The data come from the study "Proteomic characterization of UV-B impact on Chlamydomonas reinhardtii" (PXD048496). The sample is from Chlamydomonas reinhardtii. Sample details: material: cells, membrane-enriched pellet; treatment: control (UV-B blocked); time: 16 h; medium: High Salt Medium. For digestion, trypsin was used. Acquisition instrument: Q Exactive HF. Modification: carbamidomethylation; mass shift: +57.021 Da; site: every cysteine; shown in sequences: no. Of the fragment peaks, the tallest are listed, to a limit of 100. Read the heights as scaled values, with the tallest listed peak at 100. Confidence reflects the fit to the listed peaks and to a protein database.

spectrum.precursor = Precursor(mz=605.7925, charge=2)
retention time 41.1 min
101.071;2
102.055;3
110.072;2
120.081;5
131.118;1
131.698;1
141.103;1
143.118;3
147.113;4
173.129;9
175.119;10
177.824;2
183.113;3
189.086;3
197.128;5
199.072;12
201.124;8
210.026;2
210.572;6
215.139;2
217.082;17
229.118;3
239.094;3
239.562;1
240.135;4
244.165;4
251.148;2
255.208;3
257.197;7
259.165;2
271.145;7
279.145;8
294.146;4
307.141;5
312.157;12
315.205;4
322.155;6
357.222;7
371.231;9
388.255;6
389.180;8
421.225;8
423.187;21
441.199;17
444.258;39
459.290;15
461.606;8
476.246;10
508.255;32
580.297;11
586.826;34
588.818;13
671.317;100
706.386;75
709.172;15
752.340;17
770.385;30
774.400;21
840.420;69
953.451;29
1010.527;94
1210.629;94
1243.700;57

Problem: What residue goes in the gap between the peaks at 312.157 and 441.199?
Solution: The separation is 129.042, consistent with glutamate (E) at residue mass 129.043.

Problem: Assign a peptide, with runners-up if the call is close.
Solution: {"(-17.03)-QLSEVYSVM(+15.99)R": 0.99}

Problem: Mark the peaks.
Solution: 175.119 (y1), 322.155 (y2), 421.225 (y3), 508.255 (y4), 671.317 (y5), 770.385 (y6), 312.157 (b3), 441.199 (b4), 357.222 (y3-CH4SO), 444.258 (y4-CH4SO), 706.386 (y6-CH4SO), 294.146 (b3-H2O), 423.187 (b4-H2O), 197.128 (a2), 101.071 (imm Q), 102.055 (imm E)

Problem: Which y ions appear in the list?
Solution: y1, y2, y3, y4, y5 and y6.

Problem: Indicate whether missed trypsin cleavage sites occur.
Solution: None were missed.